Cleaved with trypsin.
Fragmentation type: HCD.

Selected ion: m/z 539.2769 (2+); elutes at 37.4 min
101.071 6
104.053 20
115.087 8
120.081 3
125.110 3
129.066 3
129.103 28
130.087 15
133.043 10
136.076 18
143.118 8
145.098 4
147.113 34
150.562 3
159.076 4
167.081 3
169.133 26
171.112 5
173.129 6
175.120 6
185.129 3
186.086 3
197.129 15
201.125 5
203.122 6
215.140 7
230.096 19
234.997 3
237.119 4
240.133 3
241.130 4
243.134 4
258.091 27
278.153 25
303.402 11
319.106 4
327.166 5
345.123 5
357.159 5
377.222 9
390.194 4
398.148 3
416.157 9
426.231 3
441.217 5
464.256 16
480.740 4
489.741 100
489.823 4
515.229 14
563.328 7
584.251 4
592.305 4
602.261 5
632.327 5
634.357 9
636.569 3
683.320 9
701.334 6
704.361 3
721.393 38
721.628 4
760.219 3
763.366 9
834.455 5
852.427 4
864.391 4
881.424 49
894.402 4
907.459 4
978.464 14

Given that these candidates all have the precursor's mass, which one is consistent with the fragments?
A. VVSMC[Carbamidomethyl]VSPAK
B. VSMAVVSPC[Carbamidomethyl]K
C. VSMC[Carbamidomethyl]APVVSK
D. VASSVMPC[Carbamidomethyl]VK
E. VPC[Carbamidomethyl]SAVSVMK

VPC[Carbamidomethyl]SAVSVMK, listed as E.

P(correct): 99%
Fragment ions: y1+ at 147.113, y2+ at 278.153, y3+ at 377.222, y4+ at 464.256, y5+ at 563.328, y6+ at 634.357, y7+ at 721.393, y8+ at 881.424, y8++ at 441.217, y9+ at 978.464, y9++ at 489.741, b2+ at 197.129, b3+ at 357.159, b5+ at 515.229, b7+ at 701.334, y1-H2O+ at 129.103, y1-NH3+ at 130.087, y7-NH3+ at 704.361, y8-NH3+ at 864.391, y9-H2O++ at 480.740, b7-H2O+ at 683.320, a2+ at 169.133, internal AV-CO at 143.118, internal SA at 159.076, internal AV at 171.112, internal PC[Carbamidomethyl]-CO at 230.096, internal PC[Carbamidomethyl] at 258.091, internal C[Carbamidomethyl]SA at 319.106, internal PC[Carbamidomethyl]S at 345.123, internal PC[Carbamidomethyl]SAVS at 602.261, imm(M) at 104.053, imm(C(cam)) at 133.043